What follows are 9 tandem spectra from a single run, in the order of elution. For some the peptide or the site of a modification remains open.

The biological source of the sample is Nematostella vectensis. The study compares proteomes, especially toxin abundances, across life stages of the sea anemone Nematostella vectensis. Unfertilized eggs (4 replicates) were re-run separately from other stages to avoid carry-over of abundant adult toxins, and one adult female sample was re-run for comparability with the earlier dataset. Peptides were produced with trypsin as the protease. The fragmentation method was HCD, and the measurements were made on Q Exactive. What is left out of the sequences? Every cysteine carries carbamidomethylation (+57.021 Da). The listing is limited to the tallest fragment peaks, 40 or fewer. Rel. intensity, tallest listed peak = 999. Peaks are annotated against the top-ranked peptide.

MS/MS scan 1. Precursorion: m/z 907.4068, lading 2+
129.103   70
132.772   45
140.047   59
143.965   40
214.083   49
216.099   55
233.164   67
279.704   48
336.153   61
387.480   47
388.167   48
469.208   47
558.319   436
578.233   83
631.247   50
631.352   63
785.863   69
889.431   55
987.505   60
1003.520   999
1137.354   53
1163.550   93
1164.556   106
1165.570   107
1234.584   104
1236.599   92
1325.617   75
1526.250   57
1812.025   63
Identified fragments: 1003.52 [y9]; 1163.55 [y10 +C]; 1234.58 [y11 +A]; 578.23 [b6]; 129.10 [y1-H2O]; 889.43 [y8-NH3]; 631.25 [b7-H2O]; 216.10 [int NT]; 388.17 [int GCVA]; 1164.56 [y10 M+1]
Best hit: SSSGCVACPPGNYINTK via the M+2 peak, probability 60% / something else, probability 40%

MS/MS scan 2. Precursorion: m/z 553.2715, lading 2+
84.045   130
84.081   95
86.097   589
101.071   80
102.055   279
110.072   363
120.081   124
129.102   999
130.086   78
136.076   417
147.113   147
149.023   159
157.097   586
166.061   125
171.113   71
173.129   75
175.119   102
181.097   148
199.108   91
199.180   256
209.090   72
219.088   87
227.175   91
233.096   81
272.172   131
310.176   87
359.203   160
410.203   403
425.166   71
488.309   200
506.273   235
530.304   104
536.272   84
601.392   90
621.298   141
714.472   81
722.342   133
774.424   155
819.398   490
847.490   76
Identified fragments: 175.12 [y1 +R]; 272.17 [y2 +P]; 359.20 [y3 +S]; 506.27 [y4 +F]; 621.30 [y5 +D]; 722.34 [y6 +T]; 819.40 [y7 +P]; 410.20 [y7^2]; 157.10 [b2 +GV]; 129.10 [a2]; 171.11 [int PT-CO]; 181.10 [int PT-H2O]; 199.11 [int PT]; 84.05 [immonium E-H2O]; 102.06 [immonium E]; 120.08 [immonium F]
Best hit: GVEPTDFSPR via the M+1 peak, probability 99%
Intensity explained: 54%
Stretches of unproven order: G1-V2

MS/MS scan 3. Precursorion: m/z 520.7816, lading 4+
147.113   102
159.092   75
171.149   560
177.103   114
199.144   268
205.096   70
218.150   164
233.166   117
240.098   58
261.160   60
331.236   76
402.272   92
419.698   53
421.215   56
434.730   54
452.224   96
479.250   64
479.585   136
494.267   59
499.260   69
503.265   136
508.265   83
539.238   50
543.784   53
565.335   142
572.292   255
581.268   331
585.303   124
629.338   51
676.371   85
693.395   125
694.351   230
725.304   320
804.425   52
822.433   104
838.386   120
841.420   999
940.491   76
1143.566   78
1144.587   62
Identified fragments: 147.11 [y1 +K]; 218.15 [y2 +A]; 331.24 [y3 +I]; 402.27 [y4 +A]; 565.34 [y5 +Y]; 693.40 [y6 +Q]; 822.43 [y7 +E]; 434.73 [b8^2]; 508.27 [b9^2 +F]; 543.78 [b10^2 +A]; 572.29 [b11^2 +G]; 676.37 [y6-NH3]; 804.43 [y7-H2O]; 499.26 [b9-H2O^2]
Best hit: KLTSHAETFAGLEQYAIAK via the M+2 peak, probability 99%
Intensity explained: 25%
Stretches of unproven order: K1-T8

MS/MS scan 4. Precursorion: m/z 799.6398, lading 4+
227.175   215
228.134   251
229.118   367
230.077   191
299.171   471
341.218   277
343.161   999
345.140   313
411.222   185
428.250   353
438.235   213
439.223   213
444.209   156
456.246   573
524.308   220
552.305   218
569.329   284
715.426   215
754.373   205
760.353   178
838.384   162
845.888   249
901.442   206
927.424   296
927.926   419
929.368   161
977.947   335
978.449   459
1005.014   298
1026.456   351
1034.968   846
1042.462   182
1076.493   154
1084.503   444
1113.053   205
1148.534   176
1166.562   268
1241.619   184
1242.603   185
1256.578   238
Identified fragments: 438.24 [y4]; 754.37 [y7 +STQ]; 901.44 [y8 +F]; 1166.56 [y10 +HQ]; 845.89 [y14^2]; 927.42 [y15^2 +Y]; 977.95 [y16^2 +T]; 1034.97 [y17^2 +N]; 1084.50 [y18^2 +V]; 1148.53 [y19^2 +Q]; 1256.58 [y21^2 +SE]; 229.12 [b2 +LD]; 343.16 [b3 +N]; 456.25 [b4 +L]; 569.33 [b5 +L]; 1026.46 [y17-NH3^2]; 439.22 [b4-NH3]; 552.31 [b5-NH3]; 428.25 [a4]; 227.18 [int LL]; 228.13 [int NL]; 230.08 [int DN]; 341.22 [int NLL]; 345.14 [int SEQ]; 444.21 [int SEQV]; 927.93 [y15^2 M+1]; 978.45 [y16^2 M+1]
Best hit: LDNLLLSEQVNTYCQHVHQFSTQSFGK via the M+2 peak, probability 99%
Intensity explained: 76%
Stretches of unproven order: L1-D2, S7-E8, C14-V17, H18-Q19, S21-Q23, S24-K27

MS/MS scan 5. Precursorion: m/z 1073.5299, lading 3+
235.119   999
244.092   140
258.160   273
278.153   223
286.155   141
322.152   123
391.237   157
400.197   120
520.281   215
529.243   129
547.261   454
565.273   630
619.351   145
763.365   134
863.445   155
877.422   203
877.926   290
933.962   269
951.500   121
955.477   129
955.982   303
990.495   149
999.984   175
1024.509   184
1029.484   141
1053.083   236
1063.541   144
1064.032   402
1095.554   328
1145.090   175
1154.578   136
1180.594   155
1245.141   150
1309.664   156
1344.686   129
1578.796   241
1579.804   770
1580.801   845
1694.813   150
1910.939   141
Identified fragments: 1095.55 [y19^2]; 1145.09 [y20^2 +V]; 1180.59 [y21^2 +A]; 1245.14 [y22^2 +E]; 1344.69 [y24^2 +AQ]; 286.16 [b2 +WV]; 400.20 [b3 +N]; 529.24 [b4 +E]; 258.16 [a2]
Best hit: WVNEAQEAVSSDNTMVQYHALGLLYHIK via the M+2 peak, probability 85% / something else, probability 15%
Intensity explained: 16%
Stretches of unproven order: W1-V2, A5-Q6, S10-K28

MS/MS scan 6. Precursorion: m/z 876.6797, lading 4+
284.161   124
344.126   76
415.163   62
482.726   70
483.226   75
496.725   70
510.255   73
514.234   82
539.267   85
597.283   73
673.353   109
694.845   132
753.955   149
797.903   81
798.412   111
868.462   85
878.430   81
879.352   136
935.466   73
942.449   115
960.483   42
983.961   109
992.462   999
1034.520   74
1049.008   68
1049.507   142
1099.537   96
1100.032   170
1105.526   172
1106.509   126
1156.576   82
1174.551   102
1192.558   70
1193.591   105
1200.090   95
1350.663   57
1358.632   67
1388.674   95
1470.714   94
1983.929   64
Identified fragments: 510.26 [y4]; 1470.71 [y12]; 878.43 [y15^2 +DAV]; 1983.93 [y17 +PM]; 1049.01 [y18^2 +I]; 1099.54 [y19^2 +T]; 879.35 [b7]; 496.73 [b8^2 +L]; 1105.53 [b9 +L]; 1192.56 [b10 +S]; 983.96 [y17-NH3^2]; 1174.55 [b10-H2O]; 1388.67 [b12-H2O]; 694.85 [b12-H2O^2]; 344.13 [int PMD]; 415.16 [int PMDA]; 514.23 [int PMDAV]; 1049.51 [y18^2 M+1]; 1100.03 [y19^2 M+1]
Best hit: YTNRDDNLLSLTIPMDAVLNKEEFAEYEAK via the M+1 peak, probability 90%
Intensity explained: 40%
Stretches of unproven order: Y1-N7, P14-M15, D16-V18, L19-E26, Y27-K30

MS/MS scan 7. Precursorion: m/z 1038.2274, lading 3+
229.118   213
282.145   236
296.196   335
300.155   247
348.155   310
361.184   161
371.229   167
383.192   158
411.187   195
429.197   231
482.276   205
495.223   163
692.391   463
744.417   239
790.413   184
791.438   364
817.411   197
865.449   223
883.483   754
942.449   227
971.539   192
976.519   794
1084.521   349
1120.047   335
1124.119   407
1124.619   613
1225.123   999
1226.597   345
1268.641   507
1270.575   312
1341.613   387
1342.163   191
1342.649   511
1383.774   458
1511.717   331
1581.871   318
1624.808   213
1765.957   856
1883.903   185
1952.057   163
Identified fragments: 744.42 [y6]; 971.54 [y8 +NI]; 1383.77 [y12]; 692.39 [y12^2]; 1581.87 [y14 +PT]; 791.44 [y14^2]; 1765.96 [y16 +PS]; 883.48 [y16^2]; 1952.06 [y17 +W]; 976.52 [y17^2]; 1124.12 [y20^2 +PVV]; 371.23 [b4]; 865.45 [b8]; 282.15 [int PSP]; 296.20 [int PVV]; 300.16 [int TPT]; 348.16 [int PSY]; 383.19 [int PSPT]; 482.28 [int PVVW]; 495.22 [int PSYF]; 1124.62 [y20^2 M+1]
Best hit: LAVSPSYFPVVWPSPTPTTLNIHYGVLR via the M+1 peak, probability 90%
Intensity explained: 56%
Stretches of unproven order: L1-S4, P5-F8, P9-V11, P13-S14, P15-T16, P17-L20, N21-I22, H23-R28

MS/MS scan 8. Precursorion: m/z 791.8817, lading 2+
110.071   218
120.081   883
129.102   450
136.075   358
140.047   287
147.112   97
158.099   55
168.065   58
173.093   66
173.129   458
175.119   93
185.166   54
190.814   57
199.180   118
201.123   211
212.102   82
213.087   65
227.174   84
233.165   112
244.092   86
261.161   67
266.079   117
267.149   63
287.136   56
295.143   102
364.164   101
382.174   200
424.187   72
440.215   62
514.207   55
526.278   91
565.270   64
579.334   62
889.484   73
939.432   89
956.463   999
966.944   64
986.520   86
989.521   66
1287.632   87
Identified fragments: 175.12 [y1 +R]; 526.28 [y4 +FFG]; 956.46 [y8]; 1287.63 [y11 +SMI]; 295.14 [b2 +FF]; 382.17 [b3 +S]; 939.43 [y8-NH3]; 364.16 [b3-H2O]; 267.15 [a2]; 120.08 [immonium F]
Best hit: FFSMIPFADFFGR via the M+1 peak, probability 75% / something else, probability 25%

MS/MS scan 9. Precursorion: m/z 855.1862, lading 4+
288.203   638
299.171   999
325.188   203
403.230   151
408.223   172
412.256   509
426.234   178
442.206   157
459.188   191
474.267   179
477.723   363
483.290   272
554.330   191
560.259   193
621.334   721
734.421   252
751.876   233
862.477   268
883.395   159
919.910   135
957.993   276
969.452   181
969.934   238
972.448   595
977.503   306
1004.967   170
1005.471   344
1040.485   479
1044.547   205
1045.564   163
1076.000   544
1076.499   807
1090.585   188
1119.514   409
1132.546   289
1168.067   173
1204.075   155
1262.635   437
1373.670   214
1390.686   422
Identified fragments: 288.20 [y2 +LR]; 403.23 [y3 +D]; 474.27 [y4 +A]; 621.33 [y5 +F]; 734.42 [y6 +I]; 862.48 [y7 +Q]; 977.50 [y8 +D]; 1090.59 [y9 +L]; 1262.64 [y11 +GD]; 1390.69 [y12 +Q]; 957.99 [y17^2]; 459.19 [b4]; 972.45 [b9]; 1119.51 [b10 +F]; 1373.67 [y12-NH3]; 883.40 [b8-H2O]; 325.19 [int NLP]; 426.23 [int PINT]
Best hit: MPTEPPFTAFVGNLPINTVQGDLDQIFADLR via the M+1 peak, probability 85% / something else, probability 15%
Intensity explained: 45%
Stretches of unproven order: M1-E4, P5-A9, V11-L14, P15-V19, G21-D22, L30-R31